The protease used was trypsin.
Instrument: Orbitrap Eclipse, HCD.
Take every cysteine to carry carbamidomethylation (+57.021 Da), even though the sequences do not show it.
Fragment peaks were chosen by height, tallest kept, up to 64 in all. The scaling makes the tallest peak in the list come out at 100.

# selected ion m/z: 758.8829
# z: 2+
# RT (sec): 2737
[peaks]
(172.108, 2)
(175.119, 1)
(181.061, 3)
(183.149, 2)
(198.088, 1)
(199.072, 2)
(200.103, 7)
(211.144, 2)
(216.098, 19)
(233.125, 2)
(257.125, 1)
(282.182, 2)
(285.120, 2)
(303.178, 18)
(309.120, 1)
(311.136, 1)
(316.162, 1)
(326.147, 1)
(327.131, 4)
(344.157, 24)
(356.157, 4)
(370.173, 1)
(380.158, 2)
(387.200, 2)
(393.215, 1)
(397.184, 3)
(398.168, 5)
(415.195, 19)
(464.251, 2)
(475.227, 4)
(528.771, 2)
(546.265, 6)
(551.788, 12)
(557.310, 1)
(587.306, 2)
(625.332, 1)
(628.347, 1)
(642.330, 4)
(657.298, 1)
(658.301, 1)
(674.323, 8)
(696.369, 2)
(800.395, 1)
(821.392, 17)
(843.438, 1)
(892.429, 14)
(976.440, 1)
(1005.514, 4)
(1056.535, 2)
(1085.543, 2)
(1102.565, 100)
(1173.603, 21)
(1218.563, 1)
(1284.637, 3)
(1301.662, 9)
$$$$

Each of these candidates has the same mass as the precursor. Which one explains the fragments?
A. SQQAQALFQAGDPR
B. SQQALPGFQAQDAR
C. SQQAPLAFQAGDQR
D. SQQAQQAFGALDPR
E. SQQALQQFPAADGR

Option C, SQQAPLAFQAGDQR. The matched b and y ions number 10 for A, 11 for B, 19 for C, 11 for D and 9 for E.

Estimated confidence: confident, 99%
Assigned peaks: 175.119 [y1], 303.178 [y2], 475.227 [y4], 546.265 [y5], 674.323 [y6], 821.392 [y7], 892.429 [y8], 1005.514 [y9], 1102.565 [y10], 551.788 [y10++], 1173.603 [y11], 587.306 [y11++], 1301.662 [y12], 216.098 [b2], 344.157 [b3], 415.195 [b4], 625.332 [b6], 696.369 [b7], 843.438 [b8], 657.298 [y6-NH3], 1085.543 [y10-NH3], 1284.637 [y12-NH3], 642.330 [y12-H2O++], 198.088 [b2-H2O], 199.072 [b2-NH3], 326.147 [b3-H2O], 327.131 [b3-NH3], 397.184 [b4-H2O], 398.168 [b4-NH3], 316.162 [a3], 387.200 [a4], 172.108 [int QA-CO], 183.149 [int PL-CO], 200.103 [int QA], 211.144 [int PL], 257.125 [int QQ], 282.182 [int APL], 557.310 [int PLAFQ], 628.347 [int PLAFQA]